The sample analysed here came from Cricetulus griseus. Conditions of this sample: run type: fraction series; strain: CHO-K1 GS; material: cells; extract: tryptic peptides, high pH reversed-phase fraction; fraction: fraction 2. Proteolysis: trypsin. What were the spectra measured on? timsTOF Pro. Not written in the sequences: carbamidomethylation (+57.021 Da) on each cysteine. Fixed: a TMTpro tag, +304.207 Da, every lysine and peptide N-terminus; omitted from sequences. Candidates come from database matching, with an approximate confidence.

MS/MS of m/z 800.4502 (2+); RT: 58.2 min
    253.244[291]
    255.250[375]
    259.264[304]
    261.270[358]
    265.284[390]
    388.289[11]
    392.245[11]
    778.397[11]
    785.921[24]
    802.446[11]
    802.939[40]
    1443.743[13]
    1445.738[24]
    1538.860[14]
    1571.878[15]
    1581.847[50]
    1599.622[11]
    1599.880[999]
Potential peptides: {"SSNGQELEK": "90%"}
Mods: only the fixed ones; Precursor error: +6.1 ppm; Cleavages seen: 2 of 8; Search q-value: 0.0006; Order not fixed by the main ion series: S2-Q5, E6-K9
Matched peaks:
    253.244[291] "?"
    255.250[375] "?"
    259.264[304] "?"
    261.270[358] "?"
    265.284[390] "?"
    388.289[11] "?"
    392.245[11] "b1"
    778.397[11] "b5"
    785.921[24] "?"
    802.446[11] "?"
    802.939[40] "?"
    1443.743[13] "?"
    1445.738[24] "?"
    1538.860[14] "?"
    1571.878[15] "?"
    1581.847[50] "?"
    1599.622[11] "?"
    1599.880[999] "prec"